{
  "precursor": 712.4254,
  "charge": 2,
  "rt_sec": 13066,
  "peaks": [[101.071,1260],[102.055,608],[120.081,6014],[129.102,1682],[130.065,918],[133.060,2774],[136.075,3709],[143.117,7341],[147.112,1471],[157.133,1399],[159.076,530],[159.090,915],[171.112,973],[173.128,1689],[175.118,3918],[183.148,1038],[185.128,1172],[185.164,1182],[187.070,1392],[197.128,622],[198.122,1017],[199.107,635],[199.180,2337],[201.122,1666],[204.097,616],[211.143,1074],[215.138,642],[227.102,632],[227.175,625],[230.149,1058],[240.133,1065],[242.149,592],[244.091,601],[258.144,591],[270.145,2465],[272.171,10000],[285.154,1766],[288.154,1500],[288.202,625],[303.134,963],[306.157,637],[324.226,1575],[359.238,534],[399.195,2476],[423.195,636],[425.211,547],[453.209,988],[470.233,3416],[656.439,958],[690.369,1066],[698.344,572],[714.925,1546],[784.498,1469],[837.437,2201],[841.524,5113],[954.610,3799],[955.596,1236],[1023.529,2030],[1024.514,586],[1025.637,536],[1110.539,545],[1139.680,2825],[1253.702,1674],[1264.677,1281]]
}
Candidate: (+57.02)-INNALGQALLALR, 65% / (+57.02)-INNALGQALLAIR, 20%
Neutral mass: 1422.836 Da
Ions assigned (first sequence): immonium Q 101.071, a1 143.117, b1 171.112, y1 175.118, int. ALG 242.149, b2 285.154, y2 288.202, y3 359.238, b3 399.195, b4-NH3 453.209, b4 470.233, y6 656.439, y7 784.498, y8 841.524, y9 954.610, y10 1025.637, y11 1139.680

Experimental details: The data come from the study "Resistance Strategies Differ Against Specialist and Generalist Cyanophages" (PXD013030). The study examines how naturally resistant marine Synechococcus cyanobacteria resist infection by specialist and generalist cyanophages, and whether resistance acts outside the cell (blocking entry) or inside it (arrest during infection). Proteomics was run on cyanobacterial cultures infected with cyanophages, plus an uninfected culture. Recorded for this sample: organism: Synechococcus; treatment: cyanophage infection. Proteins were digested with trypsin. MS/MS on Q Exactive, fragmentation by HCD.